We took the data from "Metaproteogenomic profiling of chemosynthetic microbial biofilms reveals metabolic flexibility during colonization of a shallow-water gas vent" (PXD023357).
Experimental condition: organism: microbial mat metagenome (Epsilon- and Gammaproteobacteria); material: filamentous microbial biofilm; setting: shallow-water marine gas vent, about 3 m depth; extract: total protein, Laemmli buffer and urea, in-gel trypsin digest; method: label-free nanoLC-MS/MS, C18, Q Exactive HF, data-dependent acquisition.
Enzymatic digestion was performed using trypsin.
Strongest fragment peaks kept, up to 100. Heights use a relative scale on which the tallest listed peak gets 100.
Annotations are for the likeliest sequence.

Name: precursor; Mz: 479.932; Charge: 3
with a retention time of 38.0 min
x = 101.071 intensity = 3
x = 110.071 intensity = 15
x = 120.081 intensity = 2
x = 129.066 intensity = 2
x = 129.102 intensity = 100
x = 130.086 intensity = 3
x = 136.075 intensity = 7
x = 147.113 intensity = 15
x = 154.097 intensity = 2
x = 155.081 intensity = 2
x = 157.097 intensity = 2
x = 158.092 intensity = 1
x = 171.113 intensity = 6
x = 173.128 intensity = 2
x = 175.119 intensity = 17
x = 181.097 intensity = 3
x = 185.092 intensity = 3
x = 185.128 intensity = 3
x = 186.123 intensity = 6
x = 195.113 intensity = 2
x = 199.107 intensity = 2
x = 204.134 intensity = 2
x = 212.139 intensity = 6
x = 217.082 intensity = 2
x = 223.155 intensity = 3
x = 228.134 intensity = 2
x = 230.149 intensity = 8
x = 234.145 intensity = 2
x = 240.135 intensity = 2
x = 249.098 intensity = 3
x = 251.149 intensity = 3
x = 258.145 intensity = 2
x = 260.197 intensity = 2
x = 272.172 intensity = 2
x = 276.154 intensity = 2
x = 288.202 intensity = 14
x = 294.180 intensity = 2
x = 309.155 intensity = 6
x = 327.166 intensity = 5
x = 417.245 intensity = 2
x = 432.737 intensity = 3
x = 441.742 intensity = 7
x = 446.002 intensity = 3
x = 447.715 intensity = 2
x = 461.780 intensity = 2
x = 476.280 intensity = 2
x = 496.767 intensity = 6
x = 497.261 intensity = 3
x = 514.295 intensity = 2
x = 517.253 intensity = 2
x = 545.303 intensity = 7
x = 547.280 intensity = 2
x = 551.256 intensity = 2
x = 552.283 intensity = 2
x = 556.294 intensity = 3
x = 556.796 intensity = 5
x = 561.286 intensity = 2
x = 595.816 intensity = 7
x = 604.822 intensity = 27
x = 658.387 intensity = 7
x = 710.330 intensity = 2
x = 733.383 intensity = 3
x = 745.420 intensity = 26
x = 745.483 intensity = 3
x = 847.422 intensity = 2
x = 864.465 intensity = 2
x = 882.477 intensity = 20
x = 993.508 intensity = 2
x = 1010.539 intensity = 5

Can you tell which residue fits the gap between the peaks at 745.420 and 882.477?
Measured gap 137.057 versus residue mass 137.059: a match to histidine (H).

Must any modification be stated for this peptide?
No.

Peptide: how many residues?
The peptide is 12 residues long.

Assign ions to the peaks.
175.119 is y1 +R; 288.202 is y2 +L; 417.245 is y3 +E; 545.303 is y4 +Q; 658.387 is y5 +I; 745.420 is y6 +S; 882.477 is y7 +H; 441.742 is y7^2; 1010.539 is y8 +Q; 556.294 is y9^2 +T; 604.822 is y10^2 +P; 230.149 is b2 +TK; 158.092 is y1-NH3; 864.465 is y7-H2O; 432.737 is y7-H2O^2; 993.508 is y8-NH3; 496.767 is y8-H2O^2; 497.261 is y8-NH3^2; 595.816 is y10-H2O^2; 212.139 is b2-H2O; 171.113 is internal PT-CO; 181.097 is internal PT-H2O; 199.107 is internal PT; 309.155 is internal PTQ-H2O; 327.166 is internal PTQ; 551.256 is internal PTQHS; 101.071 is imm(Q); 110.071 is imm(H)

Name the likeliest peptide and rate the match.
{"TKPTQHSIQELR": 0.98}

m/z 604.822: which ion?
The peak at m/z 604.822 is y10^2: the last 10 residues (PTQHSIQELR), charge 2+.

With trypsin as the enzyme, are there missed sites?
No missed cleavages.

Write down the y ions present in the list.
y1, y2, y3, y4, y5, y6, y7, y8, y9 and y10.